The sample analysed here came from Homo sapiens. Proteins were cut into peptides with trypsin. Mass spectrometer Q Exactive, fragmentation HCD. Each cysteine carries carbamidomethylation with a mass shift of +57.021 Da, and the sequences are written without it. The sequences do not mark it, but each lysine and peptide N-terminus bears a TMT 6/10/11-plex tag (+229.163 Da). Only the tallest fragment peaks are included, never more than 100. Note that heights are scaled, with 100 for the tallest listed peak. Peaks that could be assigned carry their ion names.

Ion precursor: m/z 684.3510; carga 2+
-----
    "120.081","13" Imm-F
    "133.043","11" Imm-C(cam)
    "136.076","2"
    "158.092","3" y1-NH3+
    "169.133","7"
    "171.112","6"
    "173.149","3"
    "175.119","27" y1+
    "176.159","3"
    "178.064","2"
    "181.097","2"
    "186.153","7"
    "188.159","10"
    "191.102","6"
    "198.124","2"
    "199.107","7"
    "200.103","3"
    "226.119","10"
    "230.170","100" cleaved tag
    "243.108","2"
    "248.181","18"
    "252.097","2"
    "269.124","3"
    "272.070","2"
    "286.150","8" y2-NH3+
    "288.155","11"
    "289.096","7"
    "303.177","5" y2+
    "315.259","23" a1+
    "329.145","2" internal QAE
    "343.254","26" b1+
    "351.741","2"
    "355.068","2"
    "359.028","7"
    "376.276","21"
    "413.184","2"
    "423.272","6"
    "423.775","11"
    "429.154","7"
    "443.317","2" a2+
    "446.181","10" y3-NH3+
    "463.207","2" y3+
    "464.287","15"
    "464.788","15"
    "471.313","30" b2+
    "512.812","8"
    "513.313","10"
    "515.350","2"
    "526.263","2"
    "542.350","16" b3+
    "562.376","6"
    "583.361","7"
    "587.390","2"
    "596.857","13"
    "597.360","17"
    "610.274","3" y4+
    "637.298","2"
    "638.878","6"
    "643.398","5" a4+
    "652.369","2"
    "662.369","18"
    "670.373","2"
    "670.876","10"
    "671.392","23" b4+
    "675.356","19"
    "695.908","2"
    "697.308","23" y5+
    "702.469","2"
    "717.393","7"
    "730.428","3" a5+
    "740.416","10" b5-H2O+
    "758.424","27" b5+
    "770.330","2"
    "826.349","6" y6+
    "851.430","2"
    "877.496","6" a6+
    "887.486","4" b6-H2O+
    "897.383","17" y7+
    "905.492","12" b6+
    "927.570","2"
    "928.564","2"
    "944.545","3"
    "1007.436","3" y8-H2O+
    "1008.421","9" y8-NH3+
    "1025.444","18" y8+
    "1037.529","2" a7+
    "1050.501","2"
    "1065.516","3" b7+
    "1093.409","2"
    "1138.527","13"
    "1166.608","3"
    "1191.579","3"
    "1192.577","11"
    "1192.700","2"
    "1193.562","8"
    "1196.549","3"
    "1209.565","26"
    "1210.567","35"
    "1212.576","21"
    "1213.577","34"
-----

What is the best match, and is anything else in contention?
{"LQAESFCQR": "99%"}